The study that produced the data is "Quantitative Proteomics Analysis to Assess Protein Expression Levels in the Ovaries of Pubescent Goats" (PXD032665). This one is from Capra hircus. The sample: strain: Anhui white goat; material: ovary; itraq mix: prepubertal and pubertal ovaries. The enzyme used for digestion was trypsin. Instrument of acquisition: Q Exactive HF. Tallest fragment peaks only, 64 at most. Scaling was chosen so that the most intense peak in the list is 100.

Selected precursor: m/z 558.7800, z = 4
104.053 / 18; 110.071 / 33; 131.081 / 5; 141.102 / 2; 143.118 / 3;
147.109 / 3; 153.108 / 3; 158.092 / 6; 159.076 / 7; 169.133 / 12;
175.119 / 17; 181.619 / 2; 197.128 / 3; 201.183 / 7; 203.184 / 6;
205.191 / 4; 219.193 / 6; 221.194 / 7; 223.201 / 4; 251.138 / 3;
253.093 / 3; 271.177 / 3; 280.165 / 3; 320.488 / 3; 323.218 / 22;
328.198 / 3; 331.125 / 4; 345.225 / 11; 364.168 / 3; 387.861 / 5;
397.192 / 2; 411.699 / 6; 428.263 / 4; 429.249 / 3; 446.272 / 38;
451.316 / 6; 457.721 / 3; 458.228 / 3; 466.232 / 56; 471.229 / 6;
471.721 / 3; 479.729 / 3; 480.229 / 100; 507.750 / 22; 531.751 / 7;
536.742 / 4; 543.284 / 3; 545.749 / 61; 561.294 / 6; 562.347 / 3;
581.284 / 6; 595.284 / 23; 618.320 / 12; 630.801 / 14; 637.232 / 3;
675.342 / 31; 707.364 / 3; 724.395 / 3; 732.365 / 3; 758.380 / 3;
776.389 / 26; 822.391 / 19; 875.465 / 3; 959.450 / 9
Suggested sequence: [iTRAQ8plex]-PSSMDHMVAPVTGGDTGIR - 99%
Mods: an iTRAQ 8-plex tag on the N-terminus
Molecular formula: C86[13C]7H154N27[15N]O31S2
Theoretical neutral mass: 2231.0981 Da
Explained intensity: 69%
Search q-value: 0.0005
Precursor neutral mass: 2231.091 Da
Marked peaks:
- 175.119: y_1
- 345.225: y_3
- 446.272: y_4
- 561.294: y_5
- 618.320: y_6
- 675.342: y_7
- 776.389: y_8
- 875.465: y_9
- 707.364: b_4
- 822.391: b_5
- 959.450: b_6
- 480.229: b_6²⁺
- 545.749: b_7²⁺
- 595.284: b_8²⁺
- 630.801: b_9²⁺
- 158.092: y_1-NH3
- 271.177: y_2-NH3
- 328.198: y_3-NH3
- 428.263: y_4-H2O
- 429.249: y_4-NH3
- 543.284: y_5-H2O
- 758.380: y_8-H2O
- 471.229: b_6-H2O²⁺
- 536.742: b_7-H2O²⁺
- 131.081: int TG-CO
- 159.076: int TG
- 169.133: int PV-CO
- 197.128: int PV
- 253.093: int DH
- 331.125: int TGGD
- 104.053: imm(M)
- 110.071: imm(H)